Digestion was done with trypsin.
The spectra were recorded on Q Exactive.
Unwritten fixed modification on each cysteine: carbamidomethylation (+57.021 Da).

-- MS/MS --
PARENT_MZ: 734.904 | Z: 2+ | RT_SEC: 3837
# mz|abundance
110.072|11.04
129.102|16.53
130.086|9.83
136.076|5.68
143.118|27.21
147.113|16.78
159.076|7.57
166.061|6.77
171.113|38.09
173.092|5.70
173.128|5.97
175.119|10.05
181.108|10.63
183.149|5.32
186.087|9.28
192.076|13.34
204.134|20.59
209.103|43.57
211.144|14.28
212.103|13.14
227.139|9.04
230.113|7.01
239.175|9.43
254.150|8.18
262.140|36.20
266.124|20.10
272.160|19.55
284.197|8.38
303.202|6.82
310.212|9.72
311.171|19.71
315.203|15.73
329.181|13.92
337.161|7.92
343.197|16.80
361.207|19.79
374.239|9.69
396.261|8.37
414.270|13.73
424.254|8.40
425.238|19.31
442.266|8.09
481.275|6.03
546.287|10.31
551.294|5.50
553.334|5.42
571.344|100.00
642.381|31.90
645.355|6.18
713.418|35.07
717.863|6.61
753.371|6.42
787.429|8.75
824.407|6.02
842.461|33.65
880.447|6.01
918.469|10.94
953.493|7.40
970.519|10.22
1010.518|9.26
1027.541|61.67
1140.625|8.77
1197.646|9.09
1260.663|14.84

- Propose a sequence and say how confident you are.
  1) VATGLGQEAAPLVDK (99%)

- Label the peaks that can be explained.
  y1-H2O 129.102
y1-NH3 130.086
a2 143.118
y1 147.113
internal-TG 159.076
b2 171.113
internal-AT 173.092
internal-PL-CO 183.149
internal-GQ 186.087
internal-PL 211.144
internal-ATG-H2O 212.103
internal-ATG 230.113
b3-H2O 254.150
y2 262.140
b3 272.160
internal-PLV 310.212
b4-H2O 311.171
b4 329.181
y3-H2O 343.197
y3 361.207
a5 414.270
b5-H2O 424.254
internal-PLVD 425.238
b5 442.266
b6-H2O 481.275
y5-H2O 553.334
y5 571.344
y6 642.381
y7 713.418
y8 842.461
b10-H2O 880.447
y9-NH3 953.493
y9 970.519
y10-NH3 1010.518
y10 1027.541
y11 1140.625
y12 1197.646
Further peaks fit a co-eluting peptide: AHGATIMAAVGDAVGK (2+), giving y2 204.134, b2 209.103, b3 266.124, y3 303.202, b4 337.161, y4 374.239, y6 546.287, b6 551.294, y7 645.355, b8 753.371, y9 787.429, b9 824.407, y10 918.469, y14 1260.663